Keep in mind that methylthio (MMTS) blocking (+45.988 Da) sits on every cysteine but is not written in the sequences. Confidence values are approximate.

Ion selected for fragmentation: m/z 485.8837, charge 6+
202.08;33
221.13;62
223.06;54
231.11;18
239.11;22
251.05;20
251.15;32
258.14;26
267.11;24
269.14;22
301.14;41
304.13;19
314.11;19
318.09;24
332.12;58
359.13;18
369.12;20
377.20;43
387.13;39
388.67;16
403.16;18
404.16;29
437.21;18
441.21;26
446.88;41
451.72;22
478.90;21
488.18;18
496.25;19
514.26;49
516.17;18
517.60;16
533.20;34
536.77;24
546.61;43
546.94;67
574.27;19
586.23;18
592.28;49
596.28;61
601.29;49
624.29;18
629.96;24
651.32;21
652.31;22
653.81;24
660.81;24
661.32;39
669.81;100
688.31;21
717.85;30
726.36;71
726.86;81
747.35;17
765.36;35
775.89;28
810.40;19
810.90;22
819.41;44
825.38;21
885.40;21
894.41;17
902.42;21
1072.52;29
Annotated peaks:
m/z 377.20: y3
m/z 514.26: y4
m/z 651.32: y5
m/z 765.36: y6
m/z 902.42: y7
m/z 451.72: y7^2+
m/z 1072.52: y9
m/z 536.77: y9^2+
m/z 601.29: y10^2+
m/z 669.81: y11^2+
m/z 446.88: y11^3+
m/z 726.36: y12^2+
m/z 775.89: y13^2+
m/z 517.60: y13^3+
m/z 819.41: y14^2+
m/z 546.61: y14^3+
m/z 596.28: y15^3+
m/z 629.96: y16^3+
m/z 202.08: b2
m/z 404.16: b3
m/z 533.20: b4
m/z 258.14: y2-H2O
m/z 496.25: y4-H2O
m/z 747.35: y6-H2O
m/z 885.40: y7-NH3
m/z 592.28: y10-H2O^2+
m/z 660.81: y11-H2O^2+
m/z 717.85: y12-NH3^2+
m/z 810.40: y14-H2O^2+
m/z 810.90: y14-NH3^2+
m/z 387.13: b3-NH3
m/z 516.17: b4-NH3
m/z 223.06: internal-TC-CO
m/z 239.11: internal-HT
m/z 251.05: internal-TC
m/z 251.15: internal-LH
m/z 267.11: internal-HE
m/z 304.13: internal-W(+15.99)E-CO
m/z 314.11: internal-W(+15.99)E-H2O
m/z 332.12: internal-W(+15.99)E
m/z 403.16: internal-W(+15.99)EA
m/z 437.21: internal-LHEG
m/z 546.94: y14^3+ iso1
m/z 661.32: y11-H2O^2+ iso1
m/z 726.86: y12^2+ iso1
Candidate sequences: {"SNW(+15.99)EAGNTFTCSVLHEGLHNHHTEK": "very likely"}
PTMs: oxidation on W3 | Monoisotopic mass: 2909.2610 Da | Error: -0.8 ppm | Precursor neutral mass: 2909.259 Da | Residues whose order the peaks leave open: S1-N2, A5-F9, G17-L18, T23-K25

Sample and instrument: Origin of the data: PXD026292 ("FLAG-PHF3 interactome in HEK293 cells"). The sample comes from Homo sapiens. Sample conditions: strain: HEK293T; material: cells (anti-FLAG immunoprecipitate); treatment: empty vector control; time: 48 h after transfection; extract: glycine eluate, trypsin digest. Digestion protease: trypsin. The fragmentation method was HCD, and the measurements were made on Q Exactive.